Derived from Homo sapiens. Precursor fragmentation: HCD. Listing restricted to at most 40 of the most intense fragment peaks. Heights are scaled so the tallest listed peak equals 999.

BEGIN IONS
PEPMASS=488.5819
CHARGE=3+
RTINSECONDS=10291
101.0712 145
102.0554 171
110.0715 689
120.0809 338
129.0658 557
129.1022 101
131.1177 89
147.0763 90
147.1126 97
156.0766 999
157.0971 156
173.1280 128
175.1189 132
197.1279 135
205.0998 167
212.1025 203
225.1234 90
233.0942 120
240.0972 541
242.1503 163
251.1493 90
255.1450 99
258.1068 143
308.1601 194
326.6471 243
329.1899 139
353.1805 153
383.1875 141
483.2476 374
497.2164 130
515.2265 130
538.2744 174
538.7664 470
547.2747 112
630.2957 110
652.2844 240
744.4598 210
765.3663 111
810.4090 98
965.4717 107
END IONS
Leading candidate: EQIQSLLHEMVH (confidence 99%)
Elemental formula: C63H102N18O20S | Calculated mass: 1462.7238 Da | Precursor mass error: +0.0 ppm | Explained intensity: 63% | Cleavages seen: 8 of 11 | Protein match: Aspartyl/asparaginyl beta-hydroxylase (ASPH, Q12797) | Protein positions: 149-160 | Order not fixed by the main ion series: E1-Q2, S5-L6, E9-M10
Matched peaks:
- y1, 156.0766
- imm H, 110.0715
- b2-18, 240.0972
- y9-17(2+), 538.7664
- y8(2+), 483.2476
- y5(2+), 326.6471
- y5, 652.2844
- y9-18(2+), 538.2744
- a1, 102.0554
- int. QI, 242.1503
- b3-18, 353.1805
- imm Q, 101.0712
- b2, 258.1068
- y6(2+), 383.1875
- y4, 515.2265
- y4-18, 497.2164
- y9(2+), 547.2747
- y6, 765.3663
- y8, 965.4717
- y2, 255.1450
- int. LH, 251.1493